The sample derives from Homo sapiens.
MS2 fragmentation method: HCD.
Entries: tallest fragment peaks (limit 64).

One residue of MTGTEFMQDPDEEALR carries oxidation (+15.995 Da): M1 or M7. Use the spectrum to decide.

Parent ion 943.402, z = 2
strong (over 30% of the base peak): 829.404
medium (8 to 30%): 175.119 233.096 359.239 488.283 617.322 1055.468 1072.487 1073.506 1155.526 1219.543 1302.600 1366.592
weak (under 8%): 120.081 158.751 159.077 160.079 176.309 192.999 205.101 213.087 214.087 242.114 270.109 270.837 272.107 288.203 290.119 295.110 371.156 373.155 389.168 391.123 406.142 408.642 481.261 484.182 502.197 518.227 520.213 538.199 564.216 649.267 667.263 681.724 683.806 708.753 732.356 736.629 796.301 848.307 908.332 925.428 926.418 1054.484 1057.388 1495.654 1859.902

The modification is located at M7, i.e. MTGTEFM(ox)QDPDEEALR. Fits M7, not M1: b2 at 233.096, y10 at 1219.543 and y11 at 1366.592.

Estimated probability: 99%
Labelled peaks: y1 175.119 | y2 288.203 | y3 359.239 | y4 488.283 | y5 617.322 | y6 732.356 | y7 829.404 | y9 1072.487 | y10 1219.543 | y11 1366.592 | y11²⁺ 683.806 | y12 1495.654 | b2 233.096 | b3 290.119 | b5 520.213 | b6 667.263 | b9 1057.388 | y8-H2O 926.418 | y9-H2O 1054.484 | y9-NH3 1055.468 | y10-CH4SO 1155.526 | y11-CH4SO 1302.600 | b3-H2O 272.107 | b4-H2O 373.155 | b5-H2O 502.197 | b6-H2O 649.267 | b7-H2O 796.301 | a2 205.101 | internal TG 159.077 | internal DP 213.087 | internal FM(ox) 295.110 | internal TGTE 389.168 | internal FM(ox)QD 538.199 | immonium F 120.081